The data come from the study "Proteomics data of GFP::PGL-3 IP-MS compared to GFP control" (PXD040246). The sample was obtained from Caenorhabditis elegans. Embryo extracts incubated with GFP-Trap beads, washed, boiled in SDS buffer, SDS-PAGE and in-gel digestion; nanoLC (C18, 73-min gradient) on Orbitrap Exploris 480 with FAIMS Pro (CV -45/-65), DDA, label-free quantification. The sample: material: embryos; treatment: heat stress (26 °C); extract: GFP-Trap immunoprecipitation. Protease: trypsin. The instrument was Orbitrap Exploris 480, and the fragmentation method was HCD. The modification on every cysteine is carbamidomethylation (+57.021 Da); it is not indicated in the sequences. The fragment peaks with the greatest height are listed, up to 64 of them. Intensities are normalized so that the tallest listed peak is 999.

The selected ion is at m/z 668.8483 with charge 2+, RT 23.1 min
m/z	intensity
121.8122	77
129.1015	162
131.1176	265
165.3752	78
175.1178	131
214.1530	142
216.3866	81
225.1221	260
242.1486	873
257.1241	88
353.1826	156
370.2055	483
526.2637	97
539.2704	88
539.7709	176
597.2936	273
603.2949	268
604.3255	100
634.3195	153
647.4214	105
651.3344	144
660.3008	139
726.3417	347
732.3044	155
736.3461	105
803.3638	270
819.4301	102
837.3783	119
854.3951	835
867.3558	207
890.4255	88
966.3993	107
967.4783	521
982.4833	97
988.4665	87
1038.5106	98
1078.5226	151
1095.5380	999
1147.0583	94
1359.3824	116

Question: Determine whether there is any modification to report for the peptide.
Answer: Modifications to report: none.

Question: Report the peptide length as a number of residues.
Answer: It has 11 residues.

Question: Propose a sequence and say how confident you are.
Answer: IQQIQEAYTSR, firm, 99%

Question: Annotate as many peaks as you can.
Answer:
175.12  y1
214.15  a2
225.12  b2-NH3
242.15  b2
257.12  int QQ
353.18  b3-NH3
370.21  b3
526.26  y4
539.27  y9-H2O^2+
597.29  y5
603.29  y10-H2O^2+
726.34  y6
854.40  y7
967.48  y8
1095.54  y9

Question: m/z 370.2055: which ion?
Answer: m/z 370.2055 corresponds to b3, i.e. the first 3 residues (IQQ), charge 1+.

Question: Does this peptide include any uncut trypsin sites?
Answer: It has none.